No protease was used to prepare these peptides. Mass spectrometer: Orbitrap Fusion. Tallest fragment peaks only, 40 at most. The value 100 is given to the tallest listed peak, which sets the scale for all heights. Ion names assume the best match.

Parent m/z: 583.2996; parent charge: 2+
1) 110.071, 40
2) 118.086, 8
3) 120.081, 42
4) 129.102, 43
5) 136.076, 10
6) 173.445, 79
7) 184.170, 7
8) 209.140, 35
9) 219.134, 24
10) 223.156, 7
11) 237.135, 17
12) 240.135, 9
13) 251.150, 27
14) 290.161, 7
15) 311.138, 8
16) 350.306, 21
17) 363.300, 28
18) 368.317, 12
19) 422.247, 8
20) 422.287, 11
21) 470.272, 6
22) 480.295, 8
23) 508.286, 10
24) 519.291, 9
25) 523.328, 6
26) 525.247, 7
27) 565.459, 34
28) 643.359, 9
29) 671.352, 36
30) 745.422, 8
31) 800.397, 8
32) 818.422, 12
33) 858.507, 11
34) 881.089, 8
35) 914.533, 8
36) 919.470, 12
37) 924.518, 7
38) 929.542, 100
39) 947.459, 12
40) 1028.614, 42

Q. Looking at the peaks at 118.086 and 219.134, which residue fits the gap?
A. The gap equals 101.048 and corresponds to threonine (T), which has a residue mass of 101.048.

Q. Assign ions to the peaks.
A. y1 +V (118.09), y2 +T (219.13), b4 (508.29), b5 +Y (671.35), b6 +F (818.42), b7 +E (947.46), b2-H2O (240.14), a4 (480.30), a5 (643.36), a7 (919.47), immonium H (110.07), immonium F (120.08), immonium Y (136.08)

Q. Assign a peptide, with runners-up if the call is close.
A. KEHLYFETV
How sure: 99%

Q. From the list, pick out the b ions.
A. b4, b5, b6 and b7.

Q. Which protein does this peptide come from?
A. BOS complex subunit NOMO1 (NOMO1, Q15155), residues 381 to 389 (not unique: other genes encoding it, 2).

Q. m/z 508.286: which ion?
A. Assignment for m/z 508.286: b4, i.e. the first 4 residues (KEHL), charge 1+.

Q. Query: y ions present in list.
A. y1 and y2.